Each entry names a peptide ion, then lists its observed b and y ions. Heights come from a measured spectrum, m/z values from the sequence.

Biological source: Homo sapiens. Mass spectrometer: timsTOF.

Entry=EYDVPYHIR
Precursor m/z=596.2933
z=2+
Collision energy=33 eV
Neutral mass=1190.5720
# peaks
288.203 ... 35 y2
408.140 ... 35 b3
425.262 ... 38 y3
588.325 ... 25 y4
685.378 ... 100 y5
784.446 ... 34 y6
899.473 ... 29 y7
904.384 ... 16 b7

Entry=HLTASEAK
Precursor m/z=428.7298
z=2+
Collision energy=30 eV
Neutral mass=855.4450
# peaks
218.150 ... 39 y2
251.150 ... 53 b2
347.193 ... 25 y3
352.198 ... 30 b3
423.235 ... 14 b4
434.225 ... 37 y4
505.262 ... 44 y5
510.267 ... 38 b5
606.309 ... 100 y6
639.310 ... 52 b6
710.347 ... 29 b7
719.393 ... 42 y7

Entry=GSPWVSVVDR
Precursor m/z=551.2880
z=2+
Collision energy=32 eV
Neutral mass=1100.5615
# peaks
389.214 ... 24 y3
428.193 ... 15 b4
488.283 ... 43 y4
575.315 ... 67 y5
674.383 ... 100 y6
713.362 ... 17 b7
860.462 ... 45 y7
957.515 ... 9 y8

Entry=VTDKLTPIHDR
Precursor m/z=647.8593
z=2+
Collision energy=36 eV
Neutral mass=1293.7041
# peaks
427.205 ... 21 y3
444.245 ... 34 b4
557.329 ... 12 b5
637.342 ... 100 y5
658.377 ... 39 b6
738.389 ... 36 y6
851.473 ... 28 y7
979.568 ... 21 y8
1094.595 ... 12 y9
1120.600 ... 3 b10
1195.643 ... 14 y10

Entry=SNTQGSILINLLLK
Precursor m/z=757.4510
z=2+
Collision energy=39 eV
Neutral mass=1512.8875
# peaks
303.130 ... 56 b3
600.408 ... 44 y5
713.492 ... 64 y6
826.576 ... 31 y7
939.660 ... 54 y8
1026.692 ... 100 y9
1083.714 ... 14 y10

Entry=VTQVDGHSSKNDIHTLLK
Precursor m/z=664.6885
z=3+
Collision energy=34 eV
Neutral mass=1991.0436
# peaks
474.329 ... 34 y4
477.274 ... 68 y8(2+)
577.283 ... 50 b11(2+)
611.388 ... 32 y5
628.354 ... 32 y11(2+)
724.472 ... 24 y6
725.394 ... 45 y13(2+)
782.908 ... 43 y14(2+)
810.392 ... 49 b15(2+)
824.390 ... 26 b8
832.442 ... 49 y15(2+)
896.471 ... 43 y16(2+)
946.995 ... 100 y17(2+)
953.541 ... 29 y8
1081.636 ... 49 y9